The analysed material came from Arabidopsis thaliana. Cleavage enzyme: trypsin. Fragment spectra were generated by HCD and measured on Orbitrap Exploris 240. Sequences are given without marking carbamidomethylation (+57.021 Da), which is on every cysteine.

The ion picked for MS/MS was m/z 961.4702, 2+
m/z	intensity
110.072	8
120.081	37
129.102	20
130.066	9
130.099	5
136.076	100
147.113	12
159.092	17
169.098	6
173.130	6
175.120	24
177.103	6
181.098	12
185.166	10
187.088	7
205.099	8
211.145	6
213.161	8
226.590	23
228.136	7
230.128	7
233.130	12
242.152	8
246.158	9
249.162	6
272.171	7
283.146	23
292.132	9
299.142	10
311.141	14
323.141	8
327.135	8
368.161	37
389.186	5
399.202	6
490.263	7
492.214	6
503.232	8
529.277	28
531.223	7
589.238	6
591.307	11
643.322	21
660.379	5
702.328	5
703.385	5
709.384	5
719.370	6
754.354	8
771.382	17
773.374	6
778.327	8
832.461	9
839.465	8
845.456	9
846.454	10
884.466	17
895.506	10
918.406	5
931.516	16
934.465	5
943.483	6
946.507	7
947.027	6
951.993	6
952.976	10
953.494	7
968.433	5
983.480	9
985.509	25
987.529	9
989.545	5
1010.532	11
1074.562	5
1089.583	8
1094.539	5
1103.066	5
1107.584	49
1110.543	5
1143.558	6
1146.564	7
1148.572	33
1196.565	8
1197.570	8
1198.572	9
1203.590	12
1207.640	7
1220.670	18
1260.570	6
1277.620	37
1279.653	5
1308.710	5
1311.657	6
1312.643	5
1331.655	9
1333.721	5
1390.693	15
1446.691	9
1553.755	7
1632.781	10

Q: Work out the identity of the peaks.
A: 136.076: imm(Y); 120.081: imm(F); 283.146: a2; 129.102: y1-H2O; 931.516: y8; 311.141: b2; 1203.590: b10; 147.113: y1; 591.307: y5; 952.976: prec-NH3^2+; 832.461: y7; 1331.655: b11; 490.263: y4; 719.370: y6; 1308.710: y11; 702.328: y6-NH3

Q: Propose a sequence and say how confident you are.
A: FYMGDTYIVLQTTQNK
ID confidence: highly likely
Likely co-fragmented peptide: GFYYIEYTLQNPGEAR (2+), giving 175.120: y1; 205.099: b2; 246.158: y2; 368.161: b3; 529.277: y5; 531.223: b4; 643.322: y6; 771.382: y7; 884.466: y8; 985.509: y9; 1148.572: y10; 1277.620: y11; 1390.693: y12; 1553.755: y13